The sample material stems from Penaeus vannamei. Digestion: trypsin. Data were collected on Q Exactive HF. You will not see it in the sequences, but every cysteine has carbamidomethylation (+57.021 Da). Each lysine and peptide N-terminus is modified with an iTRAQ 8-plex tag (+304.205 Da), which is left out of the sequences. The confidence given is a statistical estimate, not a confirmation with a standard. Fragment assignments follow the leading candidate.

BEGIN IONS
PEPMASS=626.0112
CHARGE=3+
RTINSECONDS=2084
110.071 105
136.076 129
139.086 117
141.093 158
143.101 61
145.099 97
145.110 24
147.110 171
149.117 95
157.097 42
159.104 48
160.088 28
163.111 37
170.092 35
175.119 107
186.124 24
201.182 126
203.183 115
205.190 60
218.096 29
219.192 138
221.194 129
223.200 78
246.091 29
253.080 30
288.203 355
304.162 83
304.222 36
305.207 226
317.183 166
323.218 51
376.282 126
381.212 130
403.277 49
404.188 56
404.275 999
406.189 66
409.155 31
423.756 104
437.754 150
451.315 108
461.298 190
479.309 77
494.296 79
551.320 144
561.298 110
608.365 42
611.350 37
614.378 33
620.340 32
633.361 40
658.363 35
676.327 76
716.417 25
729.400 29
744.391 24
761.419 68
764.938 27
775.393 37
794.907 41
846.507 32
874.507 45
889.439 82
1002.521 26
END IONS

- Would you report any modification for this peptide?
  Yes - deamidation on N9.

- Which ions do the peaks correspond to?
  y1 175.119 | y2 288.203 | y5 561.298 | y6 676.327 | y7 775.393 | y8 889.439 | y9 1002.521 | b3 633.361 | b3(2+) 317.183 | b4 761.419 | b4(2+) 381.212 | b5 874.507 | b5(2+) 437.754 | b6(2+) 494.296 | b7(2+) 551.320 | b9(2+) 658.363 | b12(2+) 794.907 | b4-NH3 744.391 | a5 846.507 | prec-NH3(3+) 620.340

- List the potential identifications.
  1. RGDQILNVN[Deamidated]GTDLR, probability 99%

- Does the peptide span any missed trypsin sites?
  1: after R1.

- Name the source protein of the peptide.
  Disks large 1 tumor suppressor protein (C7M84_007883, A0A423TB42), residues 345 to 358.

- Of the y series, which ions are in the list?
  y1, y2, y5, y6, y7, y8 and y9.